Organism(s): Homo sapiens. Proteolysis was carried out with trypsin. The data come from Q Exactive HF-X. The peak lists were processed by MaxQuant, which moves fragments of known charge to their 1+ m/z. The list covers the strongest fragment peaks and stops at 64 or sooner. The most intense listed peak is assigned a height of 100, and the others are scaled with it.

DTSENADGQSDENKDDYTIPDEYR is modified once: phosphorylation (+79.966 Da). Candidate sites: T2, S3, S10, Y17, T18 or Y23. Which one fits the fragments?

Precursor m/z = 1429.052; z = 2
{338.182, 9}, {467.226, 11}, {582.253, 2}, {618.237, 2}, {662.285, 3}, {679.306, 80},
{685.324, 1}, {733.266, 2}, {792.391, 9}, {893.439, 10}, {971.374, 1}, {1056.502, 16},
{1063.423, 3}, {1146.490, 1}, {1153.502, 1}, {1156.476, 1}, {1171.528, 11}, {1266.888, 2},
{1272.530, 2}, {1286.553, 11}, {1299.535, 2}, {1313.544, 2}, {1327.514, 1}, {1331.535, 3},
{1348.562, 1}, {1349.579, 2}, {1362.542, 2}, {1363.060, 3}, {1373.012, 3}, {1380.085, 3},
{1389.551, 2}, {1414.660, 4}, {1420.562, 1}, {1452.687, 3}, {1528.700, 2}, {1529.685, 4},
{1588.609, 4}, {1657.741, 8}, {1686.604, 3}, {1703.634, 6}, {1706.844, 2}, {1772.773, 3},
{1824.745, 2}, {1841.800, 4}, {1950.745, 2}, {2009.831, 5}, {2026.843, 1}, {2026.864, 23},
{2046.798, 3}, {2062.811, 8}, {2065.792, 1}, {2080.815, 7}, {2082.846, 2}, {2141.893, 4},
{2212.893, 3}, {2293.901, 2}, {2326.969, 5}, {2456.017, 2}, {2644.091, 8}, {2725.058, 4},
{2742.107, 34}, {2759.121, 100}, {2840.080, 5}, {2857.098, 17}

Assigned site S10: DTSENADGQS(ph)DENKDDYTIPDEYR. Agreement with b6 at 618.237 and b7 at 733.266 is found for S10 but not for S3. ion(s): y8 at 1056.502, y9 at 1171.528 and y10 at 1286.553 | fits: S10 | does not fit: Y17. S10, not T2, is consistent with b6 at 618.237 and b7 at 733.266.

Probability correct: 99%
Fragment annotation:
y2	338.182
y3	467.226
y4	582.253
b6	618.237
y5-17	662.285
y5	679.306
b7	733.266
y6	792.391
y7	893.439
y8	1056.502
y9	1171.528
y10	1286.553
y23-18^2	1362.542
y11	1414.660
y12	1528.700
b15-98	1588.609
y13	1657.741
b16-98	1703.634
y14	1772.773
y15-98	1841.800
y17-98	2026.864
b19-98	2080.815
y18-98	2141.893
y19-17	2293.901
y20-98	2326.969
y21-98	2456.017
y23-98	2644.091
y23-17	2725.058
precursor	2857.098